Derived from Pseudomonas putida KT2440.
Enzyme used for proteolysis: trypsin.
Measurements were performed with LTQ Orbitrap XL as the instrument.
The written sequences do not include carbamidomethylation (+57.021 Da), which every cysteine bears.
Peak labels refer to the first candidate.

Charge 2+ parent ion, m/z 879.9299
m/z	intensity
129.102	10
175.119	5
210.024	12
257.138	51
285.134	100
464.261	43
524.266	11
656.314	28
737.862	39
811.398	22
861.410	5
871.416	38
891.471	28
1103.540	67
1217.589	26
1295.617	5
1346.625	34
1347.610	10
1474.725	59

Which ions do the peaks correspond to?
285.134 (b2) | 1103.540 (y10) | 1474.725 (y13) | 257.138 (a2) | 464.261 (y4) | 737.862 (y13^2) | 871.416 (precursor-NH3^2) | 1346.625 (y12) | 656.314 (b5) | 891.471 (y8) | 1217.589 (y11) | 811.398 (y14^2) | 524.266 (b4-H2O) | 1295.617 (b11) | 175.119 (y1)

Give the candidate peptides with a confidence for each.
#1 HFKENPDQLADAFAR | very strong

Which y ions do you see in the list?
y1, y4, y8, y10, y11, y12, y13 and y14.

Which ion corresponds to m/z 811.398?
Assignment for m/z 811.398: y14^2, i.e. the last 14 residues (FKENPDQLADAFAR), charge 2+.

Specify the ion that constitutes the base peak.
You are looking at b2 at m/z 285.134, which corresponds to the first 2 residues (HF), charge 1+.